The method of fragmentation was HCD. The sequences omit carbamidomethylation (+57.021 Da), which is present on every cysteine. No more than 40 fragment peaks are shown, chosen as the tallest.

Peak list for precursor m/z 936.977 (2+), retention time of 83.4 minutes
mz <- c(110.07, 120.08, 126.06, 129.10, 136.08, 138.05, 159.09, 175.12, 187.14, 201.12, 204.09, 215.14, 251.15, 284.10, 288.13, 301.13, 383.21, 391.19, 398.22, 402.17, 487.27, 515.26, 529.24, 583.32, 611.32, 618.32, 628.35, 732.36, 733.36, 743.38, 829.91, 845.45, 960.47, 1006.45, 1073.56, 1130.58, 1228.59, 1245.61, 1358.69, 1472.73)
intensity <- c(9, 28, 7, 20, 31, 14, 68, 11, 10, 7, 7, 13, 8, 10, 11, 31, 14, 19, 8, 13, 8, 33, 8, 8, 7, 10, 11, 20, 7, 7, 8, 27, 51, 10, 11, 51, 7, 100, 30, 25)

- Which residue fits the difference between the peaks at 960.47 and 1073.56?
  Here the gap is 113.09, a match for leucine or isoleucine (L/I) with its residue mass of 113.08.

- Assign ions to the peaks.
  175.12 y1
391.19 y3
618.32 y5
732.36 y6
845.45 y7
960.47 y8
1073.56 y9
1130.58 y10
1245.61 y11
1358.69 y12
1472.73 y13
829.91 y14++
215.14 b2
515.26 b4
628.35 b5
743.38 b6
1228.59 y11-NH3
383.21 b3-H2O
611.32 b5-NH3
187.14 a2
487.27 a4
201.12 int(LS)
288.13 int(TW)
301.13 int(WN)
529.24 int(WNID)
159.09 imm W

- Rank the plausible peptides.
  ITWNIDGLDLNNLSER
Conf.: very high, 99%
Lower-ranked matches: none